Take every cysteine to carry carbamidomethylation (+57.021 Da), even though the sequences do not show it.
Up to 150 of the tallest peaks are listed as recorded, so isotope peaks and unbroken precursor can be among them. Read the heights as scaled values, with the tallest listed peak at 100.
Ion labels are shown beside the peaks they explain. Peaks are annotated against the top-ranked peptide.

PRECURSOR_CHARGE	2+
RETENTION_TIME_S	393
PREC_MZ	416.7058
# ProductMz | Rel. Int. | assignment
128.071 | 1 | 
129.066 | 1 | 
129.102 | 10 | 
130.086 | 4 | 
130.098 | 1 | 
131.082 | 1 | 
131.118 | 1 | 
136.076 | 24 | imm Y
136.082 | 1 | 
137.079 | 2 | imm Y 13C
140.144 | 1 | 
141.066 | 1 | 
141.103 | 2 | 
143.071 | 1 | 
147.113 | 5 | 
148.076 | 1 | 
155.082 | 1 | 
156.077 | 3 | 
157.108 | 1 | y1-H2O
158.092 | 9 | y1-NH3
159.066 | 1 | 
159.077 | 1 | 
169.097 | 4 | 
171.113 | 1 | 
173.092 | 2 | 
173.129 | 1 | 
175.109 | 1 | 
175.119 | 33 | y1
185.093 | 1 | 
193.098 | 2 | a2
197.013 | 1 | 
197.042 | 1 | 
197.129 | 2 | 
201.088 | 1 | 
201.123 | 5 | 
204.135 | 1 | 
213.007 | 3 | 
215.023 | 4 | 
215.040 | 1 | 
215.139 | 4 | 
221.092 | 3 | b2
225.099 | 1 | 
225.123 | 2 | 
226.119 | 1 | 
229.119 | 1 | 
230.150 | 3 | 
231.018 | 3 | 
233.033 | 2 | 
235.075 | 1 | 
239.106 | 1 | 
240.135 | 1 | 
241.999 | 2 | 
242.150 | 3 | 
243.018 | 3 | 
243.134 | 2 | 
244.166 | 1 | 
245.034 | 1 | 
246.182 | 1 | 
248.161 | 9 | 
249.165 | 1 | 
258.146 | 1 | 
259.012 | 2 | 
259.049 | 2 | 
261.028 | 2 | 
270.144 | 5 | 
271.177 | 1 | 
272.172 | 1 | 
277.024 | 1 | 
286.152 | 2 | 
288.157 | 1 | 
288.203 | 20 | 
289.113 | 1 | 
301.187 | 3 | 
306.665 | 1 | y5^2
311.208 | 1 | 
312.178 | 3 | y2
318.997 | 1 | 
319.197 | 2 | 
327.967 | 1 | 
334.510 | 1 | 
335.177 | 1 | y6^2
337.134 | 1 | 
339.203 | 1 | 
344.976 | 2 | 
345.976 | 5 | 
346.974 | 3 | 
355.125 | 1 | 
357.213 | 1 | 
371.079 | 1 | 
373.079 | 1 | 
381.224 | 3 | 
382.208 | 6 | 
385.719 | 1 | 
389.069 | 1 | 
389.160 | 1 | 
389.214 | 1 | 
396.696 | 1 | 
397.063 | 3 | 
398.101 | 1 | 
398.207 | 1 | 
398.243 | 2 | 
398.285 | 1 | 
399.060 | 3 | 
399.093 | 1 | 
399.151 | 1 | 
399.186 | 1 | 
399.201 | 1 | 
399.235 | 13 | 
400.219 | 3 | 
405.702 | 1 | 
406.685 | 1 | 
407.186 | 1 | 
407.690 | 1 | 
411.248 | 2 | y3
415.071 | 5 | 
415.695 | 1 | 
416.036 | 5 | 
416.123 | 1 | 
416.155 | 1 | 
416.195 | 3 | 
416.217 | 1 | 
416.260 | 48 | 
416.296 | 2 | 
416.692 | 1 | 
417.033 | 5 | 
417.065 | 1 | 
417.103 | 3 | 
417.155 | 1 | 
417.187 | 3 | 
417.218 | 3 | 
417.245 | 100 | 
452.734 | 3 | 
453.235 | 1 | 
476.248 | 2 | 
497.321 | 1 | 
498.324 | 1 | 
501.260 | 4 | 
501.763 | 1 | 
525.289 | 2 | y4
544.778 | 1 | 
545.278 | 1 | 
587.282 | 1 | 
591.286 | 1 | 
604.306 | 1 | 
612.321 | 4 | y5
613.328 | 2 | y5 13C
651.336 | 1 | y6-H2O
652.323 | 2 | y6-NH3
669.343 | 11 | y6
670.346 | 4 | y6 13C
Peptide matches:
#1 YGSNVHR (prob. 0.99)
Mods: none
Chemical formula: C35H53N13O11
Error: -2.0 ppm
Bonds covered: 6 of 6
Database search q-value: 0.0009
Protein match: Neurabin-2 (PPP1R9B, Q96SB3)
Residues: 50-56
Precursor neutral mass: 831.397 Da

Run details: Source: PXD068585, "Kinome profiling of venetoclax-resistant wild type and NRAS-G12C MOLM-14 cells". The analysed material came from Homo sapiens. Recorded for this sample: strain: MOLM-14; material: cells; genotype: NRAS G12C; extract: multiplexed kinase inhibitor bead enrichment. The proteins were cleaved with trypsin. The measurements used Q Exactive HF as the mass spectrometer and HCD for fragmentation.